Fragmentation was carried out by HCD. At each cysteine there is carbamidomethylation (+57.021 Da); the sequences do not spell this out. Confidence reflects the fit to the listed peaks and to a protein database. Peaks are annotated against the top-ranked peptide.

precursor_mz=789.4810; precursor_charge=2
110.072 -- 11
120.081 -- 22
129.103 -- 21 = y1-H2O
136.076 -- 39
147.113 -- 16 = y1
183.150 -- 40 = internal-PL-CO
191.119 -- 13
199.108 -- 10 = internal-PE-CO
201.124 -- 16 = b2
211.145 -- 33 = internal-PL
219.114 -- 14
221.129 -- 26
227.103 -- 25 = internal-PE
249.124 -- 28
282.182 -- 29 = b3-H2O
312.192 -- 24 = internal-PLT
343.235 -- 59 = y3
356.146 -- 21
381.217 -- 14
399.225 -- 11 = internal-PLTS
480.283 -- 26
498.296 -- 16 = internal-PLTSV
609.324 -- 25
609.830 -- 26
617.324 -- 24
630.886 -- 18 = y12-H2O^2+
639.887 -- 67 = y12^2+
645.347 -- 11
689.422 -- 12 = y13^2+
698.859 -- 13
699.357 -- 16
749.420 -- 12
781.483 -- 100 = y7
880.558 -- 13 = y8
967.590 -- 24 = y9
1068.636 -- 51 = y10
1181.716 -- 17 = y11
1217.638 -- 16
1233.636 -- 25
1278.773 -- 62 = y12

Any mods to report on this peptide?
Modifications to report: none.

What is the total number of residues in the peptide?
The peptide has 15 residues.

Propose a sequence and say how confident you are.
{"ISVPLTSVPELVPVK": "almost certain"}

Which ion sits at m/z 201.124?
The signal at m/z 201.124 corresponds to b2, namely the first 2 residues (IS), charge 1+.

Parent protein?
Vascular endothelial growth factor D (VEGFD, O43915), residues 168 to 182.

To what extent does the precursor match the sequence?
Expected m/z 789.4793; deviation +2.2 ppm.

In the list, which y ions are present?
y1, y3, y7, y8, y9, y10, y11, y12 and y13.